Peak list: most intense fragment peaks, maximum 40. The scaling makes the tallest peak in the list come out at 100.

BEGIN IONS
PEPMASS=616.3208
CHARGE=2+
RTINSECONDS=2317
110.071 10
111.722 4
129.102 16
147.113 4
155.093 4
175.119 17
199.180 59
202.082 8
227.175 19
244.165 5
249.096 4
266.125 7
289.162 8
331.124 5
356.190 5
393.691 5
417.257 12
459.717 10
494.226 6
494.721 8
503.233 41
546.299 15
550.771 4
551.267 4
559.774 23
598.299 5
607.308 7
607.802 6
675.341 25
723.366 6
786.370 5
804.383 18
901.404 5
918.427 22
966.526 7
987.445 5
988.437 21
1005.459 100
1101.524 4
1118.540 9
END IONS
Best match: LLSNEEEKNR (90%)
Formula: C50H86N16O20; Calculated mass: 1230.6204 Da; Mass error: +5.4 ppm; Matched intensity: 86%; Backbone bonds with an ion: 9 of 9; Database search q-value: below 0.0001; Organism: Mus musculus; Residues whose order the peaks leave open: none
Matched peaks:
175.12,y1
199.18,a2
202.08,int SN
227.18,b2
289.16,y2
331.12,int SNE
393.69,y6-H2O^2
417.26,y3
459.72,y7^2
494.23,y8-H2O^2
494.72,y8-NH3^2
503.23,y8^2
546.30,y4
550.77,y9-H2O^2
551.27,y9-NH3^2
559.77,y9^2
607.31,precursor-H2O^2
607.80,precursor-NH3^2
675.34,y5
786.37,y6-H2O
804.38,y6
901.40,y7-NH3
918.43,y7
987.45,y8-H2O
988.44,y8-NH3
1005.46,y8
1101.52,y9-NH3
1118.54,y9

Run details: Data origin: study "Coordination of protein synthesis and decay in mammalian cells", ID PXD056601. The sample originates from Mus musculus. Protein digestion was performed with trypsin. MS instrument: Orbitrap Exploris 480 | fragmentation: HCD.